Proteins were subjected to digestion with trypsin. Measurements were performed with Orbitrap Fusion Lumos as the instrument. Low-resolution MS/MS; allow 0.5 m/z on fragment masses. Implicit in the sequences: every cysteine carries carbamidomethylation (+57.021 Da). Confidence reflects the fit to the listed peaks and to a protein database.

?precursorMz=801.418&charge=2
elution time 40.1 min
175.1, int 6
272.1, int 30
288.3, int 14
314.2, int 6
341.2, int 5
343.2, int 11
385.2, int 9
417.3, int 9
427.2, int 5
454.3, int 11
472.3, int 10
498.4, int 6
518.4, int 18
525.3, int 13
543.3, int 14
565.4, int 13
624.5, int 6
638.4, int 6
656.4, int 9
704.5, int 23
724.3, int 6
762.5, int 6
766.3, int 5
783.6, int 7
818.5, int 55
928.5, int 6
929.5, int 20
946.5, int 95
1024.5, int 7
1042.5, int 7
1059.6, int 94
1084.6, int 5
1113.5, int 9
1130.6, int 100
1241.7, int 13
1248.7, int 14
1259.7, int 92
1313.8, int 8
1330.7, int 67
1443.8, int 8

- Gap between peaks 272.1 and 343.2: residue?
  Difference 71.1, in line with alanine (A) (residue mass 71.0).

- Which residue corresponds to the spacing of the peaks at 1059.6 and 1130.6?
  The separation is 71.0, consistent with alanine (A) at residue mass 71.0.

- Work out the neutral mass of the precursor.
  Result 1600.821 Da; calc: (m/z − 1.00728) × 2.

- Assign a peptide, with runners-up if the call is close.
  SALAEALQNWTELR
How sure: near certain, 99%
Competing matches: nothing close

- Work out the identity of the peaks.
  - 1130.6: y9
- 946.5: y7
- 1059.6: y8
- 1259.7: y10
- 1330.7: y11
- 818.5: y6
- 272.1: b3
- 704.5: y5
- 929.5: y7-NH3
- 518.4: y4
- 288.3: y2
- 543.3: b6
- 525.3: b6-H2O
- 1241.7: y10-H2O
- 343.2: b4
- 454.3: b5-H2O
- 472.3: b5
- 1113.5: y9-NH3
- 417.3: y3
- 656.4: b7
- 1443.8: y12
- 1313.8: y11-NH3
- 1042.5: y8-NH3
- 928.5: y7-H2O
- 638.4: b7-H2O
- 175.1: y1
- 1084.6: b10
- 766.3: b8-H2O

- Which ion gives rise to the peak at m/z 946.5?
  Assignment for m/z 946.5: y7, i.e. the last 7 residues (QNWTELR), charge 1+.

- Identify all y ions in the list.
  y1, y2, y3, y4, y5, y6, y7, y8, y9, y10, y11 and y12.

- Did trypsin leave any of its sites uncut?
  No missed cleavages.